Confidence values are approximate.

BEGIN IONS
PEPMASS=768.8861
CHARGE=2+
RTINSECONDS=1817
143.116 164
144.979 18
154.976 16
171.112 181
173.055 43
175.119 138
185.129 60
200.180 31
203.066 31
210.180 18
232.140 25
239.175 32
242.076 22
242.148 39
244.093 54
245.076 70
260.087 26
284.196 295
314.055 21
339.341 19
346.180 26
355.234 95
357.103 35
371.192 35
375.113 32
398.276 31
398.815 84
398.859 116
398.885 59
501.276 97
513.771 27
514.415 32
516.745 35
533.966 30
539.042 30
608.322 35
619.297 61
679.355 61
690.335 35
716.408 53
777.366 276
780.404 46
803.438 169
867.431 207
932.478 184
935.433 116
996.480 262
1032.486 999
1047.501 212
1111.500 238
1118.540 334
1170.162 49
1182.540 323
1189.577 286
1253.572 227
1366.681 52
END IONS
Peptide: GILAADESTATM(+15.99)GKR (high)
Mods: oxidation on M12 | Monoisotopic mass: 1535.7614 Da | Precursor mass error: -2.4 ppm | Bonds covered: 10 of 14 | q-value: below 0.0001 | Source protein: Fructose-bisphosphate aldolase (P53442) | Position in protein: 29-43 | Taxon: Schistosoma mansoni | Precursor neutral mass: 1535.758 Da
Fragment ions: 143.116 a2 | 171.112 b2 | 175.119 y1 | 284.196 b3 | 355.234 b4 | 371.192 internal-LAAD | 608.322 y5 | 679.355 y6 | 716.408 y7-CH4SO | 780.404 y7 | 803.438 y8-CH4SO | 867.431 y8 | 932.478 y9-CH4SO | 996.480 y9 | 1047.501 y10-CH4SO | 1111.500 y10 | 1118.540 y11-CH4SO | 1182.540 y11 | 1189.577 y12-CH4SO | 1253.572 y12 | 1366.681 y13
Likely co-fragmented peptide: DGSDEPGTSAC(+57.02)LNGR [z=2] - 173.055 b2 | 232.140 y2 | 260.087 b3 | 346.180 y3 | 375.113 b4 | 619.297 y5 | 690.335 y6 | 777.366 y7 | 935.433 y9 | 1032.486 y10

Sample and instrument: The sample was taken from Schistosoma mansoni. The sample was digested using trypsin. Instrument used: Q Exactive HF.